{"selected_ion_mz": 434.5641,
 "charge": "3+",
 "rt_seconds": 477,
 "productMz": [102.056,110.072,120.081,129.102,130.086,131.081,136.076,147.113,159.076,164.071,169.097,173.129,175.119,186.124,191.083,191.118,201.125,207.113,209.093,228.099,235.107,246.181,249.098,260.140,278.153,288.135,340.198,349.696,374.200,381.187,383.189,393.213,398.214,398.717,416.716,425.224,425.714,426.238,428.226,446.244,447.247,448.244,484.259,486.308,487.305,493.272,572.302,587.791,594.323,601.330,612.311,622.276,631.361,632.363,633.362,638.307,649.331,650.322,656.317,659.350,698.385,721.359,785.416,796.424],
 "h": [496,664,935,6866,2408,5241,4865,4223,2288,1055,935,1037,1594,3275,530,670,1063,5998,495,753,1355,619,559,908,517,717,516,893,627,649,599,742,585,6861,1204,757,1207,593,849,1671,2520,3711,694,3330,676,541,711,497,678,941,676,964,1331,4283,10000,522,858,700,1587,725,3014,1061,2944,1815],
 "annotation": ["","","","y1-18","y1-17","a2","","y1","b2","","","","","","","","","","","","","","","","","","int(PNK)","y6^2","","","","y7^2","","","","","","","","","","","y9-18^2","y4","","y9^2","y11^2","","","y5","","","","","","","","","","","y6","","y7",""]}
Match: SAGTSISPDPNKK 0.50; alternatively SAGTSLSPDPNKK 0.50
Measured neutral mass: 1300.670 Da

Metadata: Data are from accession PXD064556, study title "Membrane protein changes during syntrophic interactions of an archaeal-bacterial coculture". The study covers Nitratidesulfovibrio vulgaris str. Hildenborough and Methanococcus maripaludis S2. Conditions of this sample: treatment: monoculture; material: whole cells; medium: CCMA medium, anaerobic, 37 °C; time: stationary phase. Protein digestion was performed with trypsin. The measurements used Orbitrap Exploris 480 as the mass spectrometer and HCD for fragmentation.